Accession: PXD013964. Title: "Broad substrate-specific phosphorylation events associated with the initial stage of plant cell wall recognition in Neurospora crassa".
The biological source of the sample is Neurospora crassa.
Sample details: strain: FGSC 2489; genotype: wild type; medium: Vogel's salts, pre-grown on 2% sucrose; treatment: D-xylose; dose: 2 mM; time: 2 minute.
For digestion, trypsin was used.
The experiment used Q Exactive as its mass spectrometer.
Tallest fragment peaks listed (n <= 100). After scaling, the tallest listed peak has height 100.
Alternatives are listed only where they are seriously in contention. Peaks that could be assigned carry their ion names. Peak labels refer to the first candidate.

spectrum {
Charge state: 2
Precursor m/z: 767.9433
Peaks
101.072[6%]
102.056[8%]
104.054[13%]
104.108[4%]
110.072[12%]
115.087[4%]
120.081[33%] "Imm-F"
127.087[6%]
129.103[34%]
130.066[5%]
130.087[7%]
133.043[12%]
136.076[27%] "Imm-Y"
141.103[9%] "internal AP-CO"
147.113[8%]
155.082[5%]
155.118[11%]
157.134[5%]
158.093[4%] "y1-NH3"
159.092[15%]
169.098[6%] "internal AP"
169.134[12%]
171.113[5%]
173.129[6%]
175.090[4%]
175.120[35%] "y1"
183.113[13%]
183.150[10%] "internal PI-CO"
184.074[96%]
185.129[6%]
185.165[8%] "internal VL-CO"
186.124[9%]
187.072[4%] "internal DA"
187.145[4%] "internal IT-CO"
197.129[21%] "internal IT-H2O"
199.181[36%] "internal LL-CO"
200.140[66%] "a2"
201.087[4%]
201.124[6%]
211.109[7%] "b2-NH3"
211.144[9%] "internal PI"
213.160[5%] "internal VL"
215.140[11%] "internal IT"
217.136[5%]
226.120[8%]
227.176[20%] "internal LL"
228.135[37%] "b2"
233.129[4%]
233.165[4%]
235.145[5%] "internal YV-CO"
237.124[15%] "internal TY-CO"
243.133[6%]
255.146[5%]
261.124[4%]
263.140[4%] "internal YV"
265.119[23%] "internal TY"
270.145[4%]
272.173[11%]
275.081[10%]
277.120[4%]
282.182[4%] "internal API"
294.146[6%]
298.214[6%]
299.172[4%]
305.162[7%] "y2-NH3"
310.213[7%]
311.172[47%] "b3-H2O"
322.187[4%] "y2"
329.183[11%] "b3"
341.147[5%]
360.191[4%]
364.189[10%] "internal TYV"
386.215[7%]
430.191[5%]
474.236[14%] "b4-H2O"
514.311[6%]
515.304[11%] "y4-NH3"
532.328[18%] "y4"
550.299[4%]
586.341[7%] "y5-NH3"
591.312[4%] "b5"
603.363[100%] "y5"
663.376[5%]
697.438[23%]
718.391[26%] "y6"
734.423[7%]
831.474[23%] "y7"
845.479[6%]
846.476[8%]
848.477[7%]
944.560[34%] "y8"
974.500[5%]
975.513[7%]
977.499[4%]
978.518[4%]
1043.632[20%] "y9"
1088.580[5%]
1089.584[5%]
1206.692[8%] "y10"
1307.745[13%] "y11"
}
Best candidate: NITYVLLDAPIFR, fairly confident
PTMs: none | Elemental formula: C73H115N17O19 | Monoisotopic mass: 1533.8555 Da | Observed mass: 1533.872 Da | Order not shown by the fragments: N1-I2, P10-I11